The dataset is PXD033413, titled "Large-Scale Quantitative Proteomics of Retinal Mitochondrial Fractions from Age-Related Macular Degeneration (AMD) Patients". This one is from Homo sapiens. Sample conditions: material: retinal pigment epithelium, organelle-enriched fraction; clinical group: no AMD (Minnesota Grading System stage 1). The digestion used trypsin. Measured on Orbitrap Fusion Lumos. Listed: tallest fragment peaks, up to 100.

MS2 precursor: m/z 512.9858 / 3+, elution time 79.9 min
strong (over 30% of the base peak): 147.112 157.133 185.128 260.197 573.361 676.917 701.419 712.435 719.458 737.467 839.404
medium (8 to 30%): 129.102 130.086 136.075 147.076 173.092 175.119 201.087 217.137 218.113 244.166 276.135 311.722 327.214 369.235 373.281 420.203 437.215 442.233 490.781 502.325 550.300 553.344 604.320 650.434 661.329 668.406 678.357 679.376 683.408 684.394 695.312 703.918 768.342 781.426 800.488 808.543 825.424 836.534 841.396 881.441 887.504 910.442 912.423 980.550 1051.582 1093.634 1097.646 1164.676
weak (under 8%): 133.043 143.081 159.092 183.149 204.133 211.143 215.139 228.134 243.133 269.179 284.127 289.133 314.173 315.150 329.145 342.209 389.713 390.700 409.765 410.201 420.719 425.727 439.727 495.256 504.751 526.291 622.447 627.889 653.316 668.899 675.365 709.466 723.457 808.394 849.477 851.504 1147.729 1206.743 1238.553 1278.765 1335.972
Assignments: {"147.11": "y1", "260.20": "y2", "373.28": "y3", "502.33": "y4", "573.36": "y5", "701.42": "y6", "800.49": "y7", "1097.65": "y10", "676.92": "y12^2+", "712.44": "y13^2+", "185.13": "b2", "269.18": "b5^2+", "650.43": "b6", "737.47": "b7", "369.24": "b7^2+", "836.53": "b8", "1164.68": "b11", "129.10": "y1-18", "130.09": "y1-17", "683.41": "y6-18", "684.39": "y6-17", "342.21": "y6-18^2+", "668.41": "y12-17^2+", "703.92": "y13-17^2+", "719.46": "b7-18", "409.77": "b8-18^2+", "157.13": "a2", "808.54": "a8", "173.09": "int. AE-28", "183.15": "int. PL-28", "201.09": "int. AE", "211.14": "int. PL", "215.14": "int. EI-28", "228.13": "int. VQ", "243.13": "int. EI", "314.17": "int. AEI", "327.21": "int. AVR", "329.15": "int. QAE"}
Likeliest peptide: LAVRPLSVQAEILK
Match probability: 0.99
Other candidates: none
Precursor error: -2.8 ppm | Matched intensity: 58% | Bond coverage: 12 of 13 | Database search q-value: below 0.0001 | Source protein: Tyrosine-protein phosphatase non-receptor type 13 (PTPN13, Q12923) | Residues: 920-933 | Precursor neutral mass: 1535.936 Da